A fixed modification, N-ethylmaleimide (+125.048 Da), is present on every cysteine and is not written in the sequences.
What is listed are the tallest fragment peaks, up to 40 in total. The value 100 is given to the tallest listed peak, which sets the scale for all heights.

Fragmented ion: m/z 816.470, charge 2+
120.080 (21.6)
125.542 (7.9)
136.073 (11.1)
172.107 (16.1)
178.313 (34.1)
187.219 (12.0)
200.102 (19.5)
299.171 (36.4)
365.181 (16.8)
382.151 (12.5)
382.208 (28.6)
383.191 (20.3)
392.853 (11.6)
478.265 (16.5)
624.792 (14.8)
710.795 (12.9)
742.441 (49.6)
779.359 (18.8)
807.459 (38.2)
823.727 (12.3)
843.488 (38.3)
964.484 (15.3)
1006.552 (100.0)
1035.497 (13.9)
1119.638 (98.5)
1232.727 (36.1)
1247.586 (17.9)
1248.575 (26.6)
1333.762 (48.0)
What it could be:
- QAVTIIYTPASNILK (high, 99%)
Formula: C75H126N18O22
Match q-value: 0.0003
Observed mass: 1630.925 Da
Ion assignments:
y9: 1006.552
y10: 1119.638
y7: 742.441
y12: 1333.762
y8: 843.488
precursor-H2O++: 807.459
b3: 299.171
y11: 1232.727
b4-H2O: 382.208
b4-NH3: 383.191
b2: 200.102
a2: 172.107
imm(Y): 136.073

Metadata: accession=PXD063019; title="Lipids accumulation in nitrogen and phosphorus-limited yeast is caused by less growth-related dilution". Organisms in this study: Yarrowia lipolytica and Rhodotorula toruloides. Sample details: strain: IFO0880; material: cells; method: label-free data-dependent acquisition, Orbitrap Fusion Lumos. The protein sample was treated with trypsin for digestion. MS2 fragmentation method: HCD.